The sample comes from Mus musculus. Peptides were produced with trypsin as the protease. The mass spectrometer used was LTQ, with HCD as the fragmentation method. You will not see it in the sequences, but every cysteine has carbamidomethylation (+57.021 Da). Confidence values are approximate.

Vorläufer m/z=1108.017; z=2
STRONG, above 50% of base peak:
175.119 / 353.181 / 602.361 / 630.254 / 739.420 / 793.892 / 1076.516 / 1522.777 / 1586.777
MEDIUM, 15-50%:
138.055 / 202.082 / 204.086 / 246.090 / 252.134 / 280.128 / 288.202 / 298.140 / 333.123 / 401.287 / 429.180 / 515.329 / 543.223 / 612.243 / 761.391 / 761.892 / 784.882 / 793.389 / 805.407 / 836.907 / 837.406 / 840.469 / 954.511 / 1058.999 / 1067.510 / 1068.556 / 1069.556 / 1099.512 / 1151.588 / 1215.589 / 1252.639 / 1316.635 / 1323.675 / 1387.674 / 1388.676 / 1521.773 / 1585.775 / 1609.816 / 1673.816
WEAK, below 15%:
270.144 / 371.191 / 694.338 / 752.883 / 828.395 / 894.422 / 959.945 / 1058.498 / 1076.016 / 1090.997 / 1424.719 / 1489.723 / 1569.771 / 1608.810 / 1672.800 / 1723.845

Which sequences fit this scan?
(-17.03)-QSVMNSPTATM(+15.99)NNTHSNILR
Posterior probability: 0.99

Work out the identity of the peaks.
175.12  y1
202.08  NS internal
246.09  MN internal
270.14  a3
280.13  b3-H2O
288.20  y2
298.14  b3
333.12  MNS internal
371.19  PTAT internal
401.29  y3
429.18  b4
515.33  y4
543.22  b5
602.36  y5
612.24  b6-H2O
630.25  b6
694.34  y12(2+)
739.42  y6
761.39  y14-CH4SO(2+)
761.89  y14-CH4SO(2+)+i
784.88  y14-NH3(2+)
793.39  y14(2+)
793.89  y14(2+)+i
828.40  y15-NH3(2+)
836.91  y15(2+)
837.41  y15(2+)+i
840.47  y7
954.51  y8
1068.56  y9
1069.56  y9+i
1076.02  precursor-CH4SO(2+)
1151.59  y10-CH4SO
1215.59  y10
1252.64  y11-CH4SO
1316.64  y11
1323.68  y12-CH4SO
1387.67  y12
1388.68  y12+i
1424.72  y13-CH4SO
1521.77  y14-CH4SO
1522.78  y14-CH4SO+i
1585.78  y14
1586.78  y14+i
1608.81  y15-CH4SO
1609.82  y15-CH4SO+i
1672.80  y15
1673.82  y15+i